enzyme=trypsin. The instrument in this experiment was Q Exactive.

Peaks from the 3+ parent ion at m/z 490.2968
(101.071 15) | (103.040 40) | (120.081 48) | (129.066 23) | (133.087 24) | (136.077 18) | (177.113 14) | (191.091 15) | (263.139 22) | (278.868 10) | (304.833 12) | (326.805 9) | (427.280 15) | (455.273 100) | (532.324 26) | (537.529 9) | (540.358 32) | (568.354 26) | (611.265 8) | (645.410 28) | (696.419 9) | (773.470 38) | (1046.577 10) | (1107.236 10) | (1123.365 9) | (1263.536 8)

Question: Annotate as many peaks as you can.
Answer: y2+ (263.139); y4+ (532.324); y5+ (645.410); y6+ (773.470); b4+ (455.273); b5+ (568.354); b6+ (696.419); a4+ (427.280); Imm-Q (101.071); Imm-F (120.081)

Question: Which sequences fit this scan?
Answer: RIGQLQQLIRPF
Estimated confidence: confident, 99%

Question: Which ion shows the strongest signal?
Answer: m/z: 455.273 | Ion: b4+ | Description: the first 4 residues (RIGQ), charge 1+

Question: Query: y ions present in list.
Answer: y2, y4, y5 and y6.